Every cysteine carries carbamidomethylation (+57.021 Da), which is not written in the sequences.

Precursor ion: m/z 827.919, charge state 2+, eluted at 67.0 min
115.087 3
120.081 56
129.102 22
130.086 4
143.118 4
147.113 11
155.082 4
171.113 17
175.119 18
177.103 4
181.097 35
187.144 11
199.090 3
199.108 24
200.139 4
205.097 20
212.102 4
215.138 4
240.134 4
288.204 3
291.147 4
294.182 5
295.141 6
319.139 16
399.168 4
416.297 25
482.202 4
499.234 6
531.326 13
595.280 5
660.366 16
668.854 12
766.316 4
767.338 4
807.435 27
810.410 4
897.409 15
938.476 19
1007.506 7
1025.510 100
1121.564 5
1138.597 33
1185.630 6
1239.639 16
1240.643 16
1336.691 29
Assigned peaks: y8 1025.51, imm(F) 120.08, PT-H2O internal 181.10, y9 1138.60, y11 1336.69, y6 807.44, y3 416.30, PT internal 199.11, y1-H2O 129.10, b2 205.10, y7 938.48, PT-CO internal 171.11, y10 13C 1240.64, b3 319.14, y10 1239.64, y5 660.37, y4 531.33, y11²⁺ 668.85, y1 147.11, TI-CO internal 187.14, y8-H2O 1007.51, b5-H2O 499.23, y9-NH3 1121.56, a2 177.10, b4-NH3 399.17, TI internal 215.14, y1-NH3 130.09, a3 291.15, NP internal 212.10
Putative peptide: FGNPTISMFEDRLK
Est. probability: 0.99
Other contenders: none in contention
PTMs: none
Bonds covered: 11 of 13
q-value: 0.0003
Observed mass: 1653.823 Da
Order taken from the database: F1-G2, R12-L13

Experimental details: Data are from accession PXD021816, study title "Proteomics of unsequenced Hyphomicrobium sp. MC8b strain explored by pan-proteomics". The specimen is from Hyphomicrobium sp. MC8b. Experimental condition: strain: MC8b; material: cells; medium: mineral minimal medium; time: exponential phase; genome: PRJEB40967. Enzymatic digestion was performed using trypsin. Recorded on Q Exactive HF.